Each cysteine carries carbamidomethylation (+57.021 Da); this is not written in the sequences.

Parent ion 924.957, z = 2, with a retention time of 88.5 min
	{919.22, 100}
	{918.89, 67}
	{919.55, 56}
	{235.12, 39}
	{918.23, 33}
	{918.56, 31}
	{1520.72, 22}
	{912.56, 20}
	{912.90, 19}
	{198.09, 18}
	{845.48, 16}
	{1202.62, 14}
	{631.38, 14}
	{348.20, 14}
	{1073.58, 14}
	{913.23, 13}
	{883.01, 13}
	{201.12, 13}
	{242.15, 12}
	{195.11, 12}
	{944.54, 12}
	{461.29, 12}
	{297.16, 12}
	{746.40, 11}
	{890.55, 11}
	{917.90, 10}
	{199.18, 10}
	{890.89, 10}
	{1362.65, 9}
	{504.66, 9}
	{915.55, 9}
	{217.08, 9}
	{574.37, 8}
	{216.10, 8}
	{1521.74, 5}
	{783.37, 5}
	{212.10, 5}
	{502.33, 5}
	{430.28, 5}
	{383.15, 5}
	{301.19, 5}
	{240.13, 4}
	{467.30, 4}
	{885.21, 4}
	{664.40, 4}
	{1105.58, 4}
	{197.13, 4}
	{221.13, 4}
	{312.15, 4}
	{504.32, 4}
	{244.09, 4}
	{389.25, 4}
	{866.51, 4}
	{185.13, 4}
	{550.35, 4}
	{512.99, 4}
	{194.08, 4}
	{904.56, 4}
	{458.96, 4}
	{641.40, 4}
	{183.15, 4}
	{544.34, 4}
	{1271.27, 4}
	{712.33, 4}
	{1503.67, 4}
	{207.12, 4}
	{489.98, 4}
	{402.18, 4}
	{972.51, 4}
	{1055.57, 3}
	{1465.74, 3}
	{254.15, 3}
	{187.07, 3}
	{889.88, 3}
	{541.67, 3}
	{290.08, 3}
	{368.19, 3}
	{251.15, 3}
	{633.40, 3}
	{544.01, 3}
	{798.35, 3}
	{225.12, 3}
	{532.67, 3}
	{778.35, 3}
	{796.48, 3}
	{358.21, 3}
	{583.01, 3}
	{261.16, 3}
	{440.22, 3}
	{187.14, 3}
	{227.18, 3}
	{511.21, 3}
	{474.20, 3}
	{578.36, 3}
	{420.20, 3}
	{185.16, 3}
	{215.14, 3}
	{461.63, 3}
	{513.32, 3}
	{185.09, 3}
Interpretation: GSAIGTCEEVVDELLTR, 99%
Modifications: only the fixed ones | Elemental formula: C76H129N21O30S | Explained intensity: 17% | Bonds covered: 11 of 16 | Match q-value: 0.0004 | Peptide ends: one end was not made by the enzyme | Order taken from the database: G1-A3, G5-T6, L15-R17
Peak assignments: y(13) at 1520.72, b(3)-H2O at 198.09, y(7) at 845.48, y(10) at 1202.62, y(5) at 631.38, y(9) at 1073.58, y(8) at 944.54, y(6) at 746.40, y(11) at 1362.65, b(3) at 216.10, y(4) at 502.33, y(3) at 389.25, y(9)-H2O at 1055.57, b(5)-H2O at 368.19

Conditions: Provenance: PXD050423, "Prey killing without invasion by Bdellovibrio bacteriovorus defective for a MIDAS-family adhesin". Sample details: organism: Escherichia coli prey with Bdellovibrio bacteriovorus predator; strain: B. bacteriovorus HD100 Δbd0875 on E. coli S17-1; material: empty bdelloplasts enriched by Percoll gradient; genotype: predator deletion of bd0875 (MIDAS adhesin). Cleavage enzyme: trypsin. Acquisition details: instrument Q Exactive, fragmentation HCD.